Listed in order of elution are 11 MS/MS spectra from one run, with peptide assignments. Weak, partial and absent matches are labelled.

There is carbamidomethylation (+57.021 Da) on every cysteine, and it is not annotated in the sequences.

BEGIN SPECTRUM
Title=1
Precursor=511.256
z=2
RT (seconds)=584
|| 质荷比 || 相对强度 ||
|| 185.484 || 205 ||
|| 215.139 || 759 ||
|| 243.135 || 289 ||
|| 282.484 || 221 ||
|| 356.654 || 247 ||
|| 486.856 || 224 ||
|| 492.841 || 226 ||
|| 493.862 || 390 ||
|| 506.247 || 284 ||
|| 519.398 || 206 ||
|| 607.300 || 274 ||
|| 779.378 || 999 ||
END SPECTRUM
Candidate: LETATTEEK (highly likely)
Mods: none
Chemical formula: C42H72N10O19
Share of listed intensity explained: 60%
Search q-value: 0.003
Precursor neutral mass: 1020.497 Da
Order not shown by the fragments: L1-E2, T3-A4, T6-K9
Peak labels: a2 at 215.139; b2 at 243.135; y4 at 506.247; y5 at 607.300; y7 at 779.378

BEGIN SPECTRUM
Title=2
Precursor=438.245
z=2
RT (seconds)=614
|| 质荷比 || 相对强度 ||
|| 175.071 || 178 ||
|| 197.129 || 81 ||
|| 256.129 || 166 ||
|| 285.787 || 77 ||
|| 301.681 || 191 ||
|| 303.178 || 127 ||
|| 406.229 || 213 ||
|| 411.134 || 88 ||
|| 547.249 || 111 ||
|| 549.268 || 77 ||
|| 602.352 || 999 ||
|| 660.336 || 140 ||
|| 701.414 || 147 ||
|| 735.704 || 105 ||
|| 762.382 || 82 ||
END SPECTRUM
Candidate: SSVPVSTAK (highly likely)
Mods: none
Chemical formula: C37H66N10O14
Share of listed intensity explained: 71%
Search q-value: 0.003
Precursor neutral mass: 874.475 Da
Order not shown by the fragments: P4-V5, S6-K9
Peak labels: b2 at 175.071; internal VP at 197.129; b3-H2O at 256.129; y6++ at 301.681; y4 at 406.229; y6 at 602.352; y7 at 701.414

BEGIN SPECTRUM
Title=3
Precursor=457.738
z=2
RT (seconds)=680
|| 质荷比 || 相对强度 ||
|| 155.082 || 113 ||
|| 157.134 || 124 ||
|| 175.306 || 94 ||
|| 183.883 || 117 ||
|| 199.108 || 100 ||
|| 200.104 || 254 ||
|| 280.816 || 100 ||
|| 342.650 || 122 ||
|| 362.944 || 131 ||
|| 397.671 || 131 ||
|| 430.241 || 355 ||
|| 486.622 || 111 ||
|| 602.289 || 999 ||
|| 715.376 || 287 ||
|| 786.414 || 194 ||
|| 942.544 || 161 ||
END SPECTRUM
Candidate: GAAIGDSAPR (highly likely)
Mods: none
Chemical formula: C37H63N13O14
Share of listed intensity explained: 62%
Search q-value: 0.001
Precursor neutral mass: 913.461 Da
Order not shown by the fragments: G1-A2, G5-D6, S7-R10
Peak labels: b3 at 200.104; y4 at 430.241; y6 at 602.289; y7 at 715.376; y8 at 786.414

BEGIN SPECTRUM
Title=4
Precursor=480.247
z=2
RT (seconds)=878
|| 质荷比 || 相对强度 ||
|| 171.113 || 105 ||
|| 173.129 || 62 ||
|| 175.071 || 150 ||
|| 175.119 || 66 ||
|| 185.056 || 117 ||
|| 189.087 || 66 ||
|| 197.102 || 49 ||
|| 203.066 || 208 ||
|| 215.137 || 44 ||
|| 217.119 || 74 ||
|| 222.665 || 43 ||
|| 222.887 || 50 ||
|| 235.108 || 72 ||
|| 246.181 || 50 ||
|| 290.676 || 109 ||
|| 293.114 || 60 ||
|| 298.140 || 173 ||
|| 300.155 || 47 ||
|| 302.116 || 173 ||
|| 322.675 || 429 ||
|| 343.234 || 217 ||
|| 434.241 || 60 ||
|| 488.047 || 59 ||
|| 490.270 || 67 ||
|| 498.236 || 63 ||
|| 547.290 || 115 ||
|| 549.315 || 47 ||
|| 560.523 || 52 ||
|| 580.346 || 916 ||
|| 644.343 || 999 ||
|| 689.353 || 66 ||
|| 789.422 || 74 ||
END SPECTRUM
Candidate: DSLPGM[+15.9949]PVK (almost certain)
Mods: oxidation on M6
Chemical formula: C41H70N10O14S
Share of listed intensity explained: 78%
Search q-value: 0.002
Source protein: Proteinase inhibitor (U3MY90)
Location: 94-102
Precursor neutral mass: 958.479 Da
Order not shown by the fragments: D1-S2, V8-K9
Peak labels: a2 at 175.071; b2-H2O at 185.056; b2 at 203.066; y2 at 246.181; y6-CH4SO++ at 290.676; b3-H2O at 298.140; internal PGM[+15.9949] at 302.116; y6++ at 322.675; y3 at 343.234; y4 at 490.270; internal PGM[+15.9949]PV at 498.236; y5 at 547.290; y6-CH4SO at 580.346; y6 at 644.343

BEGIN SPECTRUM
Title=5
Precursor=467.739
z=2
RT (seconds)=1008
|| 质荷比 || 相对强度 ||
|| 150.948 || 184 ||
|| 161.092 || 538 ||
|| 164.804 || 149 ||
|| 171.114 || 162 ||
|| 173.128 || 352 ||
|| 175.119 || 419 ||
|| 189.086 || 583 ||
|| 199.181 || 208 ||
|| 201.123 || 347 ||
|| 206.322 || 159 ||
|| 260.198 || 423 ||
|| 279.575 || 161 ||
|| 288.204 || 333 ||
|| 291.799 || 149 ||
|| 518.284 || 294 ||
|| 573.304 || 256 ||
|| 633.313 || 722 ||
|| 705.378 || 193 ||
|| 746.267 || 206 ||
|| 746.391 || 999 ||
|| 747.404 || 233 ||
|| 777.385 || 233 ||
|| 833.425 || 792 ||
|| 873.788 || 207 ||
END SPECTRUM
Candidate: TSLDEELK (almost certain)
Mods: none
Chemical formula: C39H67N9O17
Share of listed intensity explained: 61%
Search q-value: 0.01
Precursor neutral mass: 933.463 Da
Order not shown by the fragments: L7-K8
Peak labels: a2 at 161.092; internal SL-CO at 173.128; b2 at 189.086; internal SL at 201.123; y2 at 260.198; y4 at 518.284; y5 at 633.313; y6 at 746.391; y7 at 833.425

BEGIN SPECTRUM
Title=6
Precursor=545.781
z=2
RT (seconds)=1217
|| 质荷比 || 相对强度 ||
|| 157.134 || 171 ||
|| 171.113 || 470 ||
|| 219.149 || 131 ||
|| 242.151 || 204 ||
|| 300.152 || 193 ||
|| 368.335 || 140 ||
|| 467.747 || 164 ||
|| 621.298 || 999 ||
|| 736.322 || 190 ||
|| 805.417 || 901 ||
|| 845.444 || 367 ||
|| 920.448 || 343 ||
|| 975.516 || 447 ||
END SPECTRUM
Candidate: AVALDPDYAR (highly likely)
Mods: none
Chemical formula: C48H75N13O16
Share of listed intensity explained: 47%
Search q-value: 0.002
Precursor neutral mass: 1089.547 Da
Order not shown by the fragments: A1-V2, P6-R10
Peak labels: b2 at 171.113; b3 at 242.151; y5 at 621.298; y6 at 736.322; y8 at 920.448

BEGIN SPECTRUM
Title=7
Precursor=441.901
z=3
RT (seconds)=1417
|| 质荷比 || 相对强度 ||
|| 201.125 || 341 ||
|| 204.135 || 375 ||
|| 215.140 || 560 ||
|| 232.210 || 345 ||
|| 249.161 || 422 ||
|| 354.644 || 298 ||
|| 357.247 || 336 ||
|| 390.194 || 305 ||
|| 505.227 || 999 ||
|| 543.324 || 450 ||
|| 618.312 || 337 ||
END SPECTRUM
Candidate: RTALTYLDGEGK (highly likely)
Mods: none
Chemical formula: C57H94N16O20
Share of listed intensity explained: 57%
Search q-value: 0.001
Precursor neutral mass: 1322.681 Da
Order not shown by the fragments: R1-T5, D8-E10, G11-K12
Peak labels: y2 at 204.135; internal LT at 215.140; y5 at 505.227; b5 at 543.324; y6 at 618.312

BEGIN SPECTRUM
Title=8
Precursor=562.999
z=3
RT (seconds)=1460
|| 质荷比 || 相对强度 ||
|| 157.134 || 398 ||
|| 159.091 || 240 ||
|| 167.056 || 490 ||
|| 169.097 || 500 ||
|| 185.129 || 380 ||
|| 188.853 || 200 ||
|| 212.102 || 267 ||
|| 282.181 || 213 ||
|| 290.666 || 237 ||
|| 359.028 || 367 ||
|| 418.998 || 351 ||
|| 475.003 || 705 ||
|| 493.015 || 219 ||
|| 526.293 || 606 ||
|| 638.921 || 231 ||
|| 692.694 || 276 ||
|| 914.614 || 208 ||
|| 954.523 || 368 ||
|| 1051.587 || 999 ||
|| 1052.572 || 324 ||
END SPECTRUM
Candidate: AIVAPALPPPEQVKEK (about even)
Precursor neutral mass: 1685.975 Da
Peak labels: a2 at 157.134; b2 at 185.129; internal PAL at 282.181; y9++ at 526.293; y8 at 954.523; y9 at 1051.587

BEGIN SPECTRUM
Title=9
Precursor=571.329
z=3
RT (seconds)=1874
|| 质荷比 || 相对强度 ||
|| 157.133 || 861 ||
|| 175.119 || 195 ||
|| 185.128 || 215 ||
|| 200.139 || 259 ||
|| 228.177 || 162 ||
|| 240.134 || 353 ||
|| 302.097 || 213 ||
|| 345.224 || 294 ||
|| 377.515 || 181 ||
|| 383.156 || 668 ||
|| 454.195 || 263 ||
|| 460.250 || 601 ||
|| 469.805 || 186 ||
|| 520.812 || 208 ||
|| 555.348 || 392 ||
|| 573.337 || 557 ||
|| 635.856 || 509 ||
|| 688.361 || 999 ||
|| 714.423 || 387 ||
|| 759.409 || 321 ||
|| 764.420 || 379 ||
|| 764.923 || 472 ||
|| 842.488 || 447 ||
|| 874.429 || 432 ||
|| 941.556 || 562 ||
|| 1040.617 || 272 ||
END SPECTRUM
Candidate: ALGSITEVVQTVKNPR (highly likely)
Mods: none
Chemical formula: C74H130N22O24
Share of listed intensity explained: 43%
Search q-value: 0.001
Precursor neutral mass: 1710.965 Da
Order not shown by the fragments: A1-L2, G3-I5, T6-E7, T11-P15
Peak labels: a2 at 157.133; y1 at 175.119; b2 at 185.128; y9++ at 520.812; y11++ at 635.856; y6 at 714.423; y14++ at 764.420; y14++ M+1 at 764.923; y7 at 842.488; y8 at 941.556; y9 at 1040.617

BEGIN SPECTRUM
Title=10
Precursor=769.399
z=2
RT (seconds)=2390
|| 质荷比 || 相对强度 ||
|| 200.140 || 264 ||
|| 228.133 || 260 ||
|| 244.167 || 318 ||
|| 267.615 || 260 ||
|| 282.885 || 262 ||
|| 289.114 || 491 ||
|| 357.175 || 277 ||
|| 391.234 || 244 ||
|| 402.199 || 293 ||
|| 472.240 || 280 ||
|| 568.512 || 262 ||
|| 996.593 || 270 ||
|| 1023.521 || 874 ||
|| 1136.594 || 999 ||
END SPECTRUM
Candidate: SSNILLEENFFPK (highly likely)
Mods: none
Chemical formula: C71H108N16O22
Share of listed intensity explained: 70%
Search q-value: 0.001
Precursor neutral mass: 1536.783 Da
Order not shown by the fragments: S1-N3, L6-F10, P12-K13
Peak labels: internal NI-CO at 200.140; internal NI at 228.133; y2 at 244.167; b3 at 289.114; y3 at 391.234; b4 at 402.199; y8 at 1023.521; y9 at 1136.594

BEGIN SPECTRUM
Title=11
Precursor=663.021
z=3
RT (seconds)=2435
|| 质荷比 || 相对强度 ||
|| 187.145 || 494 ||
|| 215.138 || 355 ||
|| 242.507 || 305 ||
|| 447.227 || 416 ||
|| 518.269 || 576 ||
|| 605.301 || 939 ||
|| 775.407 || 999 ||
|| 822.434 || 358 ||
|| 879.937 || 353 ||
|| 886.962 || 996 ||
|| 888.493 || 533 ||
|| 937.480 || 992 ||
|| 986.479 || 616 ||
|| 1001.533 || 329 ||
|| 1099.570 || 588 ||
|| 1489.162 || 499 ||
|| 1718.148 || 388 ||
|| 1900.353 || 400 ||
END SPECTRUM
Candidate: ITEEEVREIIGLSASANR (almost certain)
Mods: none
Chemical formula: C83H143N25O31
Share of listed intensity explained: 78%
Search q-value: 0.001
Precursor neutral mass: 1986.041 Da
Order not shown by the fragments: E4-E8, G11-L12, S15-R18
Peak labels: a2 at 187.145; b2 at 215.138; y4 at 447.227; y5 at 518.269; y6 at 605.301; y8 at 775.407; y15++ at 822.434; y16++ at 886.962; y9 at 888.493; y17++ at 937.480; b8 at 986.479; b9 at 1099.570

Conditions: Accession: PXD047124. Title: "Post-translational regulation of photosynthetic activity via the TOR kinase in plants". Taxonomy: Nicotiana benthamiana. Sample details: material: leaf; treatment: biotin labelling; extract: streptavidin enrichment of biotinylated proteins. Proteins were cut into peptides with trypsin. Spectra were acquired by HCD fragmentation; the instrument was Q Exactive.